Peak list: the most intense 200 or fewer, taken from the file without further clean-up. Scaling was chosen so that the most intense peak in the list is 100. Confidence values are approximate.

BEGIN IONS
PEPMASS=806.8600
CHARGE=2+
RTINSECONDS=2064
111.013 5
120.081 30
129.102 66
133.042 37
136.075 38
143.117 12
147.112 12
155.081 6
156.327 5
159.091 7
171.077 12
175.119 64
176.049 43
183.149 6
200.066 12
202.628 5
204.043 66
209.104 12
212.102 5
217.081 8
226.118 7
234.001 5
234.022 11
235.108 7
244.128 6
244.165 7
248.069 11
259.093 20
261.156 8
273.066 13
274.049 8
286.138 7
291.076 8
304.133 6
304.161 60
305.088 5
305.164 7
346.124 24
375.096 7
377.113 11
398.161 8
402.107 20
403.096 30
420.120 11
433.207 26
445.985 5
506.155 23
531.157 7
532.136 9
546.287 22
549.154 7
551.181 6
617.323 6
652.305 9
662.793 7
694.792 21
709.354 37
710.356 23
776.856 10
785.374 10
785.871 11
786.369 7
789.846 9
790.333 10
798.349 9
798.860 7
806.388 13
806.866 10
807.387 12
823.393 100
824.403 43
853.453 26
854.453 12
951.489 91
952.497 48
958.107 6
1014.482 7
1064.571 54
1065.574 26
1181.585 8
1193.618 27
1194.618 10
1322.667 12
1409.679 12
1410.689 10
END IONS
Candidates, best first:
#1 [Carbamyl]-C[Carbamidomethyl]SEEIKNYIEER (0.90)
PTMs: carbamylation on the N-terminus and carbamidomethylation on C1; Calculated monoisotopic mass: 1611.7199 Da; Bond coverage: 11 of 11; Protein: Guanine nucleotide-binding protein G(I)/G(S)/G(O) subunit gamma-11 (GNG11, P61952); Neutral mass: 1611.705 Da; Stretches of unproven order: none
Peak identities:
- 175.119: y1 +R
- 304.161: y2 +E
- 433.207: y3 +E
- 546.287: y4 +I
- 709.354: y5 +Y
- 823.393: y6 +N
- 951.489: y7 +K
- 1064.571: y8 +I
- 1193.618: y9 +E
- 1322.667: y10 +E
- 1409.679: y11 +S
- 204.043: b1 +[Carbamyl]-C[Carbamidomethyl]
- 291.076: b2 +S
- 420.120: b3 +E
- 549.154: b4 +E
- 790.333: b6 +IK
- 273.066: b2-H2O
- 402.107: b3-H2O
- 531.157: b4-H2O
- 176.049: a1
- 798.349: prec-NH3++
- 806.866: prec++
- 217.081: int(SE)
- 259.093: int(EE)
- 346.124: int(SEE)
- 133.042: imm C(cam)
- 136.075: imm Y
- 305.164: y2 M+1
- 710.356: y5 M+1
- 824.403: y6 M+1
- 952.497: y7 M+1
- 1065.574: y8 M+1
- 1194.618: y9 M+1
- 1410.689: y11 M+1

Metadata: The biological source of the sample is Homo sapiens. Recorded for this sample: material: lung tissue; clinical group: adjacent non-tumor lung; method: label-free LC-MS/MS, Q Exactive, basic reversed-phase fractionation; fraction: bRPLC fraction 02. Proteins were proteolysed with trypsin. Fragmentation was carried out by HCD.